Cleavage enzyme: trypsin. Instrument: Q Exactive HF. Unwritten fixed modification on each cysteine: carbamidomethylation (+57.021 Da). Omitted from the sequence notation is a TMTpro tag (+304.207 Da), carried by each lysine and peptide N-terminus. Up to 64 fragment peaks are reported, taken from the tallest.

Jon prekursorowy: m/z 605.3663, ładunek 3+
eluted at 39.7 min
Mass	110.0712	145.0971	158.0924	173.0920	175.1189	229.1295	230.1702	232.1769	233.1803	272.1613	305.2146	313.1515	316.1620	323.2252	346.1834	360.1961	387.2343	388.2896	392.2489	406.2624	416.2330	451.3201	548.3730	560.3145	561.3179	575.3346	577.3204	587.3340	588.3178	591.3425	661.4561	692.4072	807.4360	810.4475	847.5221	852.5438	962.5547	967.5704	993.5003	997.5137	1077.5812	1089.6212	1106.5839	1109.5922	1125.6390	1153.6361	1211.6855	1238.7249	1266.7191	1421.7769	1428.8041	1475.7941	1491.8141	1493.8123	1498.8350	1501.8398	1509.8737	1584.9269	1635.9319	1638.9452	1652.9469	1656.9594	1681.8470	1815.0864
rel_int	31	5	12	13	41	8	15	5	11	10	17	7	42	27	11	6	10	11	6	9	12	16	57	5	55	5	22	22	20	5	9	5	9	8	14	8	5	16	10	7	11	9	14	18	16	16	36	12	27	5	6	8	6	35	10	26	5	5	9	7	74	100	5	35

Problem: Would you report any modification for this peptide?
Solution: Modifications to report: none.

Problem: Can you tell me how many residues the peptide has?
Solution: Residues: 8.

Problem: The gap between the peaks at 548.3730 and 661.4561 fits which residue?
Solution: The residue mass of leucine or isoleucine (L/I) is 113.0841, which matches the gap of 113.0831.

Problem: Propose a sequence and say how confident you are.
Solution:
  KDDGELPK - very strong

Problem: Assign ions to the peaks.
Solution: 548.37 y2; 1266.72 b6; 577.32 b5++; 305.21 intact tag; 451.32 y1; 967.57 b3; 1125.64 a5; 1153.64 b5; 847.52 y5; 1238.72 a6; 1077.58 y7; 661.46 y3; 852.54 b2; 962.55 y6